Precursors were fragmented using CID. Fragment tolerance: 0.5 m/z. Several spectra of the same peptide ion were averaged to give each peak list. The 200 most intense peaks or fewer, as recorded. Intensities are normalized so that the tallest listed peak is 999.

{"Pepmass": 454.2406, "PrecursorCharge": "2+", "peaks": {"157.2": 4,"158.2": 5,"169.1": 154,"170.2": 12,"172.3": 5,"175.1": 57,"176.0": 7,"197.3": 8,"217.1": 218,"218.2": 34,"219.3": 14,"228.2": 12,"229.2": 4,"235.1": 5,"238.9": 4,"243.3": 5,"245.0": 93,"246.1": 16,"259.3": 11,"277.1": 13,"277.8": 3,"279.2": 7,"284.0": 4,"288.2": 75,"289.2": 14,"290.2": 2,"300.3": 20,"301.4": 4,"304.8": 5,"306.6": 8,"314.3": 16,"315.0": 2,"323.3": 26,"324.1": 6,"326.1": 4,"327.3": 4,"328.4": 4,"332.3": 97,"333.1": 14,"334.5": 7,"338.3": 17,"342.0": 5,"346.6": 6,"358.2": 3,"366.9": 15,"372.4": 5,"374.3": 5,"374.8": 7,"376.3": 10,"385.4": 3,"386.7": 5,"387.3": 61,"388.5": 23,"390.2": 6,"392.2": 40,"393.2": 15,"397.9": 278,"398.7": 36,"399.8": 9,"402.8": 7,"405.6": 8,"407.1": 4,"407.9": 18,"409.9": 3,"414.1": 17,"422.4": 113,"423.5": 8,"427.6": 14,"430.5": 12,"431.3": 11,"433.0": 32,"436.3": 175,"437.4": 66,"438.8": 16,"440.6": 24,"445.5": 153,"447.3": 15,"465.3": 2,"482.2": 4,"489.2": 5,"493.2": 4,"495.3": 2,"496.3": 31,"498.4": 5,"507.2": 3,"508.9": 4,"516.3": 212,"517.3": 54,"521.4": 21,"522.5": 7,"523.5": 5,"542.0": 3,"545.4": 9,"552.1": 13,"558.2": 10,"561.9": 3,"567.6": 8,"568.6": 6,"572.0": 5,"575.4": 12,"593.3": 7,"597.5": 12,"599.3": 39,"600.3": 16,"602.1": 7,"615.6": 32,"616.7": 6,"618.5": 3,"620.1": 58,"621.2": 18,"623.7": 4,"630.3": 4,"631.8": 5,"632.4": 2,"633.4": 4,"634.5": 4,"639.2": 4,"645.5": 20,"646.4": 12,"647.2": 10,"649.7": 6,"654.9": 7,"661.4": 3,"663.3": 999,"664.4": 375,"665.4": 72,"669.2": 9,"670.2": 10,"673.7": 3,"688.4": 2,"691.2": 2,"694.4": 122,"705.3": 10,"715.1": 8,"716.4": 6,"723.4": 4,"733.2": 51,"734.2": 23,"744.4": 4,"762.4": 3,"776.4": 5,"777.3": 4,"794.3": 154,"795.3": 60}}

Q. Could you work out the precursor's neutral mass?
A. Result 906.467 Da; calc: (m/z − 1.00728) × 2.

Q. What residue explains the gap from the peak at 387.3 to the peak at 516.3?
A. Subtraction gives 129.0, which matches the residue mass of glutamate (E) (129.0).

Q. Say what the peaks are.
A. 175.1 = y1, 288.2 = y2, 387.3 = y3, 516.3 = y4, 663.3 = y5, 332.3 = y5++, 794.3 = y6, 397.9 = y6++, 245.0 = b2, 392.2 = b3, 620.1 = b5, 733.2 = b6, 217.1 = a2, 445.5 = p-H2O++, 393.2 = b3 iso1, 517.3 = y4 iso1, 621.2 = b5 iso1, 664.4 = y5 iso1, 734.2 = b6 iso1, 795.3 = y6 iso1

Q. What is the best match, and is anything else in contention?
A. IMM[Oxidation]EVIR - firm, 99%

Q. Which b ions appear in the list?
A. b2, b3, b5 and b6.

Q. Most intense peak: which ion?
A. Peak at m/z 663.3, assigned y5: the last 5 residues (MEVIR), charge 1+.

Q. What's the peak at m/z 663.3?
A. m/z 663.3 is due to y5, that is, the last 5 residues (MEVIR), charge 1+.